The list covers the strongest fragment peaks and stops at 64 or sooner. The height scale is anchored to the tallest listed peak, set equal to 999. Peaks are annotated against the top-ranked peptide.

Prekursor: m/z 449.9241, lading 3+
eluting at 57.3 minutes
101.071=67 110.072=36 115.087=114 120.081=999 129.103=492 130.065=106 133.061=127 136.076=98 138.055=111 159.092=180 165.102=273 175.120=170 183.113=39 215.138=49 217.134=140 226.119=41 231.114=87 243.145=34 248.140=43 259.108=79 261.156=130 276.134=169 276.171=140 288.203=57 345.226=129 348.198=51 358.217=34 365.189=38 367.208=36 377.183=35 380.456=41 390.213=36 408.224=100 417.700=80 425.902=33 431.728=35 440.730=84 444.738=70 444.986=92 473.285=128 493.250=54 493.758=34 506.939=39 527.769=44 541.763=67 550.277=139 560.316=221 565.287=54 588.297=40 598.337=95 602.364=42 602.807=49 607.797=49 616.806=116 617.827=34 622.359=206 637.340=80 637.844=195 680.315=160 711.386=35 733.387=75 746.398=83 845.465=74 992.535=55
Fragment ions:
m/z 101.07: immonium Q
m/z 120.08: immonium F
m/z 159.09: immonium W
m/z 175.12: y1
m/z 243.15: b4-H2O^2
m/z 288.20: y2
m/z 345.23: y3
m/z 365.19: y6-NH3^2
m/z 390.21: int(NKF)
m/z 473.29: y4
m/z 493.76: b8-NH3^2
m/z 560.32: y5
m/z 602.36: b5
m/z 746.40: y6
m/z 845.47: y7
m/z 992.54: y8
Hits:
1. LNKFVWSQGIR, 99%
Elemental formula: C63H98N18O15
Bond coverage: 8 of 10
Stretches of unproven order: L1-K3

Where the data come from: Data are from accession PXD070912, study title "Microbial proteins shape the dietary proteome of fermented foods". Bead-beating lysis in 5% SDS, S-Trap digestion with trypsin, 1 µg peptides on 75 cm PepMap C18 nanoLC, 140 min gradient, Orbitrap Exploris 480 DDA top-15. The sample: material: tempeh; extract: SDS lysate, S-Trap tryptic peptides. Digestion protease: trypsin. Run on Orbitrap Exploris 480, fragmented with HCD.